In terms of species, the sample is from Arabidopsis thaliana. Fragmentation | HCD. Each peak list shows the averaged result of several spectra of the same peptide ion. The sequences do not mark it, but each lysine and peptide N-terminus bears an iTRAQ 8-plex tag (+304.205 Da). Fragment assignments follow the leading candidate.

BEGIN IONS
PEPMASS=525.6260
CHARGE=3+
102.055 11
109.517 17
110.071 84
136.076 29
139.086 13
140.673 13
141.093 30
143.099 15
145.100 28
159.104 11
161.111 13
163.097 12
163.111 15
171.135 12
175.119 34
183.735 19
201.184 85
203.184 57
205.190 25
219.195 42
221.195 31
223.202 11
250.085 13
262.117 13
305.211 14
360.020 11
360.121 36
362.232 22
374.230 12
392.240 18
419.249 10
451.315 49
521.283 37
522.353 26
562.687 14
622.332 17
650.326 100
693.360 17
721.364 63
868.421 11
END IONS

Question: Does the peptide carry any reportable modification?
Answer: No, none to report.

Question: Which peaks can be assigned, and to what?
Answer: 451.315 = y1+ +K, 522.353 = y2+ +A, 392.240 = b1+ +S, 521.283 = b2+ +E, 650.326 = b3+ +E, 721.364 = b4+ +A, 868.421 = b5+ +F, 622.332 = a3+, 693.360 = a4+, 102.055 = imm. E, 305.211 = whole tag

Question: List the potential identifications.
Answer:
- SEEAFNAAK - firm

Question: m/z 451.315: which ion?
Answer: m/z 451.315, ion y1+, the last residue (K), charge 1+.

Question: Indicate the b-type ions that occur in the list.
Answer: b1, b2, b3, b4 and b5.

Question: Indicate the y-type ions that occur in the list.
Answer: y1 and y2.